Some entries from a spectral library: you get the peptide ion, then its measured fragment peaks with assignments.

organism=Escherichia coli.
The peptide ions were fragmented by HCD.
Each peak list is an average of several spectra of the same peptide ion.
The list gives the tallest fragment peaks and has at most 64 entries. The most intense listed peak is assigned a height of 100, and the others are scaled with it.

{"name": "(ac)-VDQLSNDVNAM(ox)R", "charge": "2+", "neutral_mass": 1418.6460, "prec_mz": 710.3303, "peak_list": {"101.071": [33, "Imm-Q"],"110.072": 10,"114.092": [34, "a1"],"120.081": 8,"129.102": 17,"130.086": 8,"134.993": 9,"136.076": 8,"139.123": 7,"147.113": 12,"175.120": [17, "y1"],"178.054": 15,"183.113": [33, "internal LS-H2O"],"201.123": [6, "internal LS"],"210.026": 35,"211.108": 40,"214.155": [9, "internal QL-CO"],"229.119": [10, "a2"],"239.103": [90, "b2-H2O"],"242.150": [13, "internal QL"],"257.113": [31, "b2"],"274.140": 19,"303.412": 14,"303.453": 12,"322.153": [9, "y2"],"329.186": [7, "internal QLS"],"339.166": 5,"367.161": [42, "b3-H2O"],"385.171": [70, "b3"],"393.192": [11, "y3"],"435.223": 7,"443.235": [10, "y4-CH4SO"],"480.245": [11, "b4-H2O"],"498.256": [21, "b4"],"507.235": [30, "y4"],"542.304": [9, "y5-CH4SO"],"573.272": [12, "y10-H2O^2"],"606.302": [20, "y5"],"657.331": [9, "y6-CH4SO"],"692.337": 9,"701.344": 14,"721.330": [16, "y6"],"771.375": [19, "y7-CH4SO"],"835.373": [31, "y7"],"858.407": [58, "y8-CH4SO"],"905.383": [11, "y8-NH3"],"922.404": [100, "y8"],"971.490": [24, "y9-CH4SO"],"1035.488": [38, "y9"],"1099.540": [20, "y10-CH4SO"],"1146.525": [15, "y10-NH3"],"1163.545": [34, "y10"]}}
P(correct): 99%

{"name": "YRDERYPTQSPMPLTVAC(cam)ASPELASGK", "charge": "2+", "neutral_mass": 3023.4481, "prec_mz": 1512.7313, "peak_list": {"129.103": [15, "y1-H2O"],"147.114": [8, "y1"],"173.130": 5,"175.120": 5,"183.151": 6,"203.086": 9,"204.136": [14, "y2"],"227.104": 8,"253.070": 19,"255.086": 14,"279.119": 7,"287.057": 48,"289.053": 5,"291.168": [28, "y3"],"294.184": [13, "internal PLT-H2O"],"302.156": 18,"312.194": [5, "internal PLT"],"323.174": 6,"340.189": [6, "internal PEL"],"341.185": 10,"360.194": 6,"362.206": [23, "y4"],"399.122": 5,"410.091": 7,"427.117": 18,"428.218": 6,"430.233": 6,"435.203": [12, "b3"],"475.291": [13, "y5"],"498.155": 5,"514.149": 6,"527.286": 100,"528.279": 62,"567.177": 6,"585.188": 6,"598.297": 9,"598.799": 11,"604.330": [5, "y6"],"620.002": 5,"643.286": 8,"648.808": 9,"701.388": [49, "y7"],"748.854": 20,"762.854": 56,"788.420": [20, "y8"],"805.426": 18,"806.411": 13,"853.926": 22,"859.457": [10, "y9"],"867.923": [21, "b14^2"],"896.440": 17,"904.450": 14,"909.440": [30, "b15-H2O^2"],"918.448": [24, "b15^2"],"953.984": 14,"959.474": [5, "b16-NH3^2"],"967.985": [15, "b16^2"],"989.503": 5,"1003.500": [9, "b17^2"],"1038.012": 13,"1131.586": 9,"1132.589": 9,"1195.587": 12,"1285.568": 12}}
P(correct): 99%

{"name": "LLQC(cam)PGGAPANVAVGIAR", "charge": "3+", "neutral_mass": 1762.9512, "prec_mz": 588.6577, "peak_list": {"136.077": 7,"141.103": 15,"175.120": [15, "y1"],"186.125": 8,"199.110": 6,"199.182": [11, "a2"],"212.104": [8, "internal PGG"],"215.141": 6,"227.177": [6, "b2"],"229.131": [6, "y2-NH3"],"238.120": 5,"244.131": 47,"246.158": [6, "y2"],"249.161": 7,"255.085": 8,"255.147": 10,"287.057": 13,"337.189": 5,"343.199": 6,"354.218": 9,"382.212": [13, "internal PANV"],"416.265": [40, "y4"],"424.259": 8,"432.696": 5,"448.222": 5,"461.207": 5,"466.244": 19,"467.114": 9,"475.779": [8, "y10-NH3^2"],"484.139": 8,"484.292": [23, "y10^2"],"497.280": 6,"515.337": [44, "y5"],"538.348": 5,"561.308": 5,"561.788": 5,"586.371": [100, "y6"],"610.359": 5,"638.212": 8,"653.406": 5,"664.344": 7,"678.210": 7,"678.325": 67,"685.440": [24, "y7"],"687.329": 6,"706.396": 12,"710.307": 13,"749.249": 5,"766.273": 7,"791.413": 8,"799.485": [47, "y8"],"848.432": 49,"864.380": 5,"870.522": [24, "y9"],"879.359": 8,"881.509": 6,"921.404": 17,"949.480": 51,"951.507": 7,"964.450": 9,"967.576": [53, "y10"],"992.442": 46,"1031.538": 12,"1062.564": 18}}
P(correct): 99%